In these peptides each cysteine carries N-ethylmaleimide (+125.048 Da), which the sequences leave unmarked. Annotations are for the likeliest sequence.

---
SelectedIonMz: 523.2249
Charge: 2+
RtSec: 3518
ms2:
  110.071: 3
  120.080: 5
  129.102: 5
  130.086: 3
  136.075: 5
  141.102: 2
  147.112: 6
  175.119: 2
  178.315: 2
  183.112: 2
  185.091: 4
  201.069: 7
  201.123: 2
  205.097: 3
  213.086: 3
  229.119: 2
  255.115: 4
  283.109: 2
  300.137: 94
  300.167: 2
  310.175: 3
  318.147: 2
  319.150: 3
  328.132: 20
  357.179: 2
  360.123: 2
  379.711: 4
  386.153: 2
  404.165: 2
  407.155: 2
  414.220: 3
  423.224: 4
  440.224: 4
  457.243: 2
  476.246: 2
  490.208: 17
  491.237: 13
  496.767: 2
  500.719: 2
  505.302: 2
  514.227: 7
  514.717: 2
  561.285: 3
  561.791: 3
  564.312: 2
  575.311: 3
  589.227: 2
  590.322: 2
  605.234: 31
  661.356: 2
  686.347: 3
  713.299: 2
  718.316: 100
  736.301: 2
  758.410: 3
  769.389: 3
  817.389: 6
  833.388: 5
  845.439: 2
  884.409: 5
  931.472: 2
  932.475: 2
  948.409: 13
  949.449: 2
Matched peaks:
175.12 y1 +R
490.21 y3 +SC
605.23 y4 +D
718.32 y5 +L
817.39 y6 +V
328.13 b2 +CV
386.15 y2-NH3
201.07 a1
300.14 a2
201.12 internal LD-CO
229.12 internal LD
Matches:
#1 CVLDSCR, almost certain, 99%
Calculated mass: 1044.4369 Da
Bonds covered: 5 of 6
Precursor neutral mass: 1044.435 Da
Order not fixed by the main ion series: S5-C6

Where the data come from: The study's record names Yarrowia lipolytica and Rhodotorula toruloides. Sample conditions: strain: IFO0880; material: cells; method: label-free data-dependent acquisition, Orbitrap Fusion Lumos. Digestion was done with trypsin. Fragmented by HCD.